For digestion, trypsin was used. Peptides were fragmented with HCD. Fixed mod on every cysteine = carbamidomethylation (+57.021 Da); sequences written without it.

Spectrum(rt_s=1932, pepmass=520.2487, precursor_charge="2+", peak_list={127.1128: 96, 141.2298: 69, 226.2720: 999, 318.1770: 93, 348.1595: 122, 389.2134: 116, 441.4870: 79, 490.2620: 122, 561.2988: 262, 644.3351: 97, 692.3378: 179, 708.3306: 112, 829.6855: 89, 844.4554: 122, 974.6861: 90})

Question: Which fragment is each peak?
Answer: y4 (318.1770) | y5 +A (389.2134) | y6 +T (490.2620) | y7 +A (561.2988) | y8 +M (692.3378) | b3 +M[Oxidation]SI (348.1595)

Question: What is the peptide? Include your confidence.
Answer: M[Oxidation]SIMATAGGGK (fairly high, 95%)

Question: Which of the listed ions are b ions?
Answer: b3.

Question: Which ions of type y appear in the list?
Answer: y4, y5, y6, y7 and y8.

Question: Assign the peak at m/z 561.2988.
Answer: What appears at m/z 561.2988 is y7, namely the last 7 residues (ATAGGGK), charge 1+.

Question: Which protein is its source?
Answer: Alpha-1,4 glucan phosphorylase (CHLRE_12g552200v5, A8IYK1, Chlamydomonas reinhardtii), residues 964 to 974 (not unique: other genes encoding it, 1).